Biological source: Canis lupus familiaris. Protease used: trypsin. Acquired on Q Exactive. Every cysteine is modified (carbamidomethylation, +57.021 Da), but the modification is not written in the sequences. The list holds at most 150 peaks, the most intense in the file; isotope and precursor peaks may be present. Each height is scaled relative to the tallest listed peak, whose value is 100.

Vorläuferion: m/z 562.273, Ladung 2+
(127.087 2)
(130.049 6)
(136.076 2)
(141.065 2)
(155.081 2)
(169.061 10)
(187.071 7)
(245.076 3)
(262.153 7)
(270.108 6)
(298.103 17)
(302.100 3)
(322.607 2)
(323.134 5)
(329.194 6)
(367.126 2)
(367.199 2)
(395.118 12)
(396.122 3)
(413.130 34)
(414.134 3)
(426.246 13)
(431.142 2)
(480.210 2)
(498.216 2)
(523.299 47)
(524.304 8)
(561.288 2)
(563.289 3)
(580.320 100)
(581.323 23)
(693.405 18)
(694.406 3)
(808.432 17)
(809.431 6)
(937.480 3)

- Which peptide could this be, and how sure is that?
  EGEDLGPPGPR (99%)

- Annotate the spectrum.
  internal-GP-CO at 127.087 | internal-GP at 155.081 | b2-H2O+ at 169.061 | b2+ at 187.071 | internal-ED at 245.076 | y5++ at 262.153 | b3-H2O+ at 298.103 | internal-GED at 302.100 | y3+ at 329.194 | b4-H2O+ at 413.130 | b4-H2O+ M+1 at 414.134 | y4+ at 426.246 | b4+ at 431.142 | y5+ at 523.299 | y5+ M+1 at 524.304 | y6+ at 580.320 | y6+ M+1 at 581.323 | y7+ at 693.405 | y7+ M+1 at 694.406 | y8+ at 808.432 | y8+ M+1 at 809.431 | y9+ at 937.480

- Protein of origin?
  Riboflavin transporter (A0A8C0Z2K0), residues 302 to 312 (other genes whose proteins hold it: 1).

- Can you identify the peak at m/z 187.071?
  m/z 187.071: b2+, the first 2 residues (EG), charge 1+.